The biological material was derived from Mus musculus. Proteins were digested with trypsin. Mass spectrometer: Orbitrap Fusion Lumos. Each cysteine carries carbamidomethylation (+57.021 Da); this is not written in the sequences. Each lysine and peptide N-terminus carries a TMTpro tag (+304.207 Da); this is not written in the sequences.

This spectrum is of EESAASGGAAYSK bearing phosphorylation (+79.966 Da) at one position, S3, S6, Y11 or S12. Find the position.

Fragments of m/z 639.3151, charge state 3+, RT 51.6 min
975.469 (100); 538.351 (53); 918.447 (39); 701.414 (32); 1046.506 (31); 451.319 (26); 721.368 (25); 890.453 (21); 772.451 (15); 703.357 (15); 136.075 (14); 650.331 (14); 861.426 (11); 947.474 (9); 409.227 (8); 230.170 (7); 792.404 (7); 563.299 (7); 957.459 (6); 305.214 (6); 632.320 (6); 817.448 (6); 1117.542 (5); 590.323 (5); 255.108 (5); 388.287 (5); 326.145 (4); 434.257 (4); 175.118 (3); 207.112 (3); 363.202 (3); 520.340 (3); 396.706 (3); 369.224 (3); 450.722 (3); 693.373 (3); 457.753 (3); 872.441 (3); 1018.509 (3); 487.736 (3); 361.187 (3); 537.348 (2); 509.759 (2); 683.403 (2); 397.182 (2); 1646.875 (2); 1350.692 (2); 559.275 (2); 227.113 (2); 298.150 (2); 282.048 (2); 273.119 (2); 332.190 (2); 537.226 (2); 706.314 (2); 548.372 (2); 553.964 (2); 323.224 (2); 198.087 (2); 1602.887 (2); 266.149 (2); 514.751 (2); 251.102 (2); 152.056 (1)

Take b(3) at 650.331, b(4) at 721.368 and b(5) at 792.404: this evidence fits S6 and not S3. For y(3) at 701.414 and y(4) at 772.451, S6 gives a match and placement on Y11 gives none. The ions y(2) at 538.351, y(3) at 701.414 and y(4) at 772.451 fit S6 and not S12. The modification is on S6: EESAAS(ph)GGAAYSK.

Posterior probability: 0.99
Labelled peaks: 136.075 immonium Y, 251.102 YS internal, 282.048 S(ph)GG internal, 305.214 whole tag, 434.257 b(1), 451.319 y(1), 520.340 y(2)-18, 538.351 y(2), 563.299 b(2), 632.320 b(3)-18, 650.331 b(3), 683.403 y(3)-18, 693.373 a(4), 701.414 y(3), 703.357 b(4)-18, 721.368 b(4), 772.451 y(4), 792.404 b(5), 861.426 b(6)-98, 918.447 b(7)-98, 975.469 b(8)-98, 1046.506 b(9)-98, 1117.542 b(10)-98